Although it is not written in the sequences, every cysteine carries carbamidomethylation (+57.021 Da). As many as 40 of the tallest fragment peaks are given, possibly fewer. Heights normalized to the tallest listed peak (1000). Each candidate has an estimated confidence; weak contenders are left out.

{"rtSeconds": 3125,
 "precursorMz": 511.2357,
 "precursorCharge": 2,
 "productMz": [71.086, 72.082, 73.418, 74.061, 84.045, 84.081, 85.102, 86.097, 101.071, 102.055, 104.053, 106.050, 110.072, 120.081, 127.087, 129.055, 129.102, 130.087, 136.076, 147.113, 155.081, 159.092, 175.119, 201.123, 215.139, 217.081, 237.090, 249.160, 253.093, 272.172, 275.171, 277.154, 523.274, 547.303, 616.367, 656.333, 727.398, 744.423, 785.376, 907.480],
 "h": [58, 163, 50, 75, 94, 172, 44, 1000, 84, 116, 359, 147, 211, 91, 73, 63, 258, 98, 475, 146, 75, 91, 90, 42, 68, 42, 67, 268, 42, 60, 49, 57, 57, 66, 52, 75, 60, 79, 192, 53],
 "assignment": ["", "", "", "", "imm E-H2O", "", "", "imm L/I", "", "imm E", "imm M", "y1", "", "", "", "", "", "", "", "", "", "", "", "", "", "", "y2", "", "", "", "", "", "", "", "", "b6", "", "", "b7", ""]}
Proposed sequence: ADRLAEEMS 90%
Molecular formula: C40H68N12O17S
Intensity explained: 38%
Backbone bonds with an ion: 3 of 8
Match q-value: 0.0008
Taxon: Nematostella vectensis
Order taken from the database: A1-E6

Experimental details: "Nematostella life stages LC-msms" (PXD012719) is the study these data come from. The sample analysed here came from Nematostella vectensis. Digested with trypsin. These are HCD spectra acquired on Q Exactive.